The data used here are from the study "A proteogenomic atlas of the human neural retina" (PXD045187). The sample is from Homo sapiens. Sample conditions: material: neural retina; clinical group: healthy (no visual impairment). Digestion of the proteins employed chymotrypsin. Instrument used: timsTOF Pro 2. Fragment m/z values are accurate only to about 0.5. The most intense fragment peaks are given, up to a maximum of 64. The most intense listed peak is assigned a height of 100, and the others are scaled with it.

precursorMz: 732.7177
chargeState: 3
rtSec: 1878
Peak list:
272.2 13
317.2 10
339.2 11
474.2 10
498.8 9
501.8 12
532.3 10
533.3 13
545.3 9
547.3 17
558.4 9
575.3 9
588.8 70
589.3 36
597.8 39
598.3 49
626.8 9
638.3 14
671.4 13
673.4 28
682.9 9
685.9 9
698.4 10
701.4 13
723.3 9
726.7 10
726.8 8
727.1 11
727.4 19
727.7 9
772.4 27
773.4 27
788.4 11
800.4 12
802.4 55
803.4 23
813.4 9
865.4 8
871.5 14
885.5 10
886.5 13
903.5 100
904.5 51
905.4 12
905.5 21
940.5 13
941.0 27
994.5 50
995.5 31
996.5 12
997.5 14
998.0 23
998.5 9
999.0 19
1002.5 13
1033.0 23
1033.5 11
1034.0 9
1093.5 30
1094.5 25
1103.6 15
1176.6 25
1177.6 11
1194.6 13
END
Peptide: SALILHDDEVTVTEDKINAL
How sure: 99%
Not ruled out: none
Formula: C95H158N24O35
Calculated monoisotopic mass: 2195.1321 Da
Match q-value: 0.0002
Taxon: Homo sapiens
Residues the ladder does not order: S1-L3, I4-D8, K16-I17
Annotated peaks:
b3: 272.2
y3: 317.2
y9²⁺: 501.8
b10²⁺: 547.3
y5: 558.4
b11-H2O²⁺: 588.8
b11²⁺: 597.8
b12-H2O²⁺: 638.3
y6: 673.4
parent-H2O³⁺: 726.7
y7: 802.4
y7+i: 803.4
b8: 865.4
y8-H2O: 885.5
y8-NH3: 886.5
y8: 903.5
y8+i: 904.5
b17²⁺: 941.0
b9: 994.5
b9+i: 995.5
b18²⁺: 998.0
y9: 1002.5
b19²⁺: 1033.0
b10: 1093.5
b10+i: 1094.5
y10: 1103.6
b11-H2O: 1176.6
b11-H2O+i: 1177.6
b11: 1194.6